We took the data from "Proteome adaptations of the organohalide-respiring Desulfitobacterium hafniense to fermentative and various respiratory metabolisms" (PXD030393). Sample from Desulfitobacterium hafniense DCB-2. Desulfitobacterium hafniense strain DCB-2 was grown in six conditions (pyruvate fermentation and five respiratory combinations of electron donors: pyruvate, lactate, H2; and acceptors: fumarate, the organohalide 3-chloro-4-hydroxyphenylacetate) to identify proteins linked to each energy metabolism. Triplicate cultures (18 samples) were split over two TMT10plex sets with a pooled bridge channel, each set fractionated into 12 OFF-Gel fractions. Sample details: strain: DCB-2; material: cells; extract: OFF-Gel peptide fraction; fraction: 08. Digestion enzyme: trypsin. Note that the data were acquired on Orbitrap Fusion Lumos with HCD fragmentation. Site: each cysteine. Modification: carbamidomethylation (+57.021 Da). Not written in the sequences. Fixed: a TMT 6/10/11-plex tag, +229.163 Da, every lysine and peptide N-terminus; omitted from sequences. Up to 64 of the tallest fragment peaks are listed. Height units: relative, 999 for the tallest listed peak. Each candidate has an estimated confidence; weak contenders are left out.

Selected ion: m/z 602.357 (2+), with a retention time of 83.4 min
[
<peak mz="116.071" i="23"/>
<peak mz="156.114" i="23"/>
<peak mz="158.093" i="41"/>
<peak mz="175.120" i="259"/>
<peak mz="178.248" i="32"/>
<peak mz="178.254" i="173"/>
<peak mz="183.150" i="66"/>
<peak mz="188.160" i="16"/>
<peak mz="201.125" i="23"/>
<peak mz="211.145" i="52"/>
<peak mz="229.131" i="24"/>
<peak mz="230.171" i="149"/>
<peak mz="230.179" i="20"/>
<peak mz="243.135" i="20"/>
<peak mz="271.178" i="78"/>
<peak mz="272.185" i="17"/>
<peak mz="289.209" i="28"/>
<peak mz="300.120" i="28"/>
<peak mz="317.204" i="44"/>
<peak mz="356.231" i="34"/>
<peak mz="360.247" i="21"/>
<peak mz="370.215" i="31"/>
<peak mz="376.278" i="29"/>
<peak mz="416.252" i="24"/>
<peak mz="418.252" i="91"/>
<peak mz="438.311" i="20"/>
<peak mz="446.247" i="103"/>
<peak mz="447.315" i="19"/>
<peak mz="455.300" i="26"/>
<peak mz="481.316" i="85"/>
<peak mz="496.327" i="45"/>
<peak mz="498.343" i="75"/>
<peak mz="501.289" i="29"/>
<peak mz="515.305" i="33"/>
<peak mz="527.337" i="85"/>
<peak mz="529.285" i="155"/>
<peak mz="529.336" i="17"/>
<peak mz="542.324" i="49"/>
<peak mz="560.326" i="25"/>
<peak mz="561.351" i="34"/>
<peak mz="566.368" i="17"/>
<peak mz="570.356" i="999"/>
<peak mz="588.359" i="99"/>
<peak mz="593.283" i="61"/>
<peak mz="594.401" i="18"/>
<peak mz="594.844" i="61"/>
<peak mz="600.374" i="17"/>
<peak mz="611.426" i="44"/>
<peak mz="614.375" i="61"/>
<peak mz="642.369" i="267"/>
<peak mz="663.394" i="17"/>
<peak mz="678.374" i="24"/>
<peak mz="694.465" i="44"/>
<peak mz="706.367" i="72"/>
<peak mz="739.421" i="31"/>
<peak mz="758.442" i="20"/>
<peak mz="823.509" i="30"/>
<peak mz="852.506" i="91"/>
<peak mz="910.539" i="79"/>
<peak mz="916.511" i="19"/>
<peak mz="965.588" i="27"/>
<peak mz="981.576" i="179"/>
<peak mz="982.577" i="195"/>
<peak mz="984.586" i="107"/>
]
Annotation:
m/z 570.356: parent-CH4SO++
m/z 642.369: b4-CH4SO
m/z 175.120: y1
m/z 529.285: b3-CH4SO
m/z 230.171: cleaved tag
m/z 446.247: b2
m/z 418.252: a2
m/z 852.506: b6-CH4SO
m/z 481.316: y4-NH3
m/z 271.178: y2-NH3
m/z 498.343: y4
m/z 706.367: b4
m/z 593.283: b3
m/z 611.426: y5
m/z 694.465: y6-CH4SO
m/z 317.204: b1
m/z 158.093: y1-NH3
m/z 739.421: b5-CH4SO
m/z 823.509: y7-CH4SO
m/z 289.209: a1
m/z 965.588: b7-CH4SO
m/z 678.374: a4
m/z 916.511: b6
m/z 594.401: y5-NH3
Peptide candidates:
1. SEM(+15.99)IPILR (confidence 99%)
Modifications: oxidation on M3
Chemical formula: C50[13C]4H95N12[15N]O15S
Theoretical neutral mass: 1202.6896 Da
Share of listed intensity explained: 60%
Backbone bonds with an ion: 6 of 7
Protein: Transcriptional regulator (Dhaf_4453, B8FVQ5)
Protein positions: 54-61
Organism: Desulfitobacterium hafniense
Neutral mass: 1202.699 Da
Stretches of unproven order: P5-I6